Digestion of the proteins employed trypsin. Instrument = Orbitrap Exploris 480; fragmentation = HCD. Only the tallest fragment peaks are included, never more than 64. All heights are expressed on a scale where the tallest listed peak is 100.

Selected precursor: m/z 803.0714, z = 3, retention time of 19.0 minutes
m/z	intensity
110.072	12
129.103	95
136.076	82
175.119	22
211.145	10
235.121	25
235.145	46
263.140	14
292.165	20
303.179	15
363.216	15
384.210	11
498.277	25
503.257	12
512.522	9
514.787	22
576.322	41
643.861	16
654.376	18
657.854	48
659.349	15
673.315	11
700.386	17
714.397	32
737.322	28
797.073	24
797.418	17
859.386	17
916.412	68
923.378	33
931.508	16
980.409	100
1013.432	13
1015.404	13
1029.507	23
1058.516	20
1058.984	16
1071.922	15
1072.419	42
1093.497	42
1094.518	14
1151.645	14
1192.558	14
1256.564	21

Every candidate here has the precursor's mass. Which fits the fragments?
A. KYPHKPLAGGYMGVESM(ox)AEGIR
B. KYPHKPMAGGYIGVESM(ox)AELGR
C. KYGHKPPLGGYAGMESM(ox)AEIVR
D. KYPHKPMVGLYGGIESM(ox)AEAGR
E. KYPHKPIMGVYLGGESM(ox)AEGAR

Selected: E, KYPHKPIMGVYLGGESM(ox)AEGAR.

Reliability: firm, 99%
Ions assigned:
  110.07 immonium H
  136.08 immonium Y
  175.12 y1
  211.15 internal PI
  235.12 internal PH
  235.15 internal VY-CO
  263.14 internal VY
  292.17 b2
  303.18 y3
  363.22 internal PHK
  498.28 b8^2+
  503.26 y5
  576.32 b10^2+
  654.38 b5
  657.85 b11^2+
  714.40 b12^2+
  737.32 y7
  797.07 prec-H2O^3+
  859.39 y9-CH4SO
  916.41 y10-CH4SO
  923.38 y9
  980.41 y10
  1058.52 y20^2+
  1093.50 y11
  1151.65 b10
  1192.56 y12-CH4SO
  1256.56 y12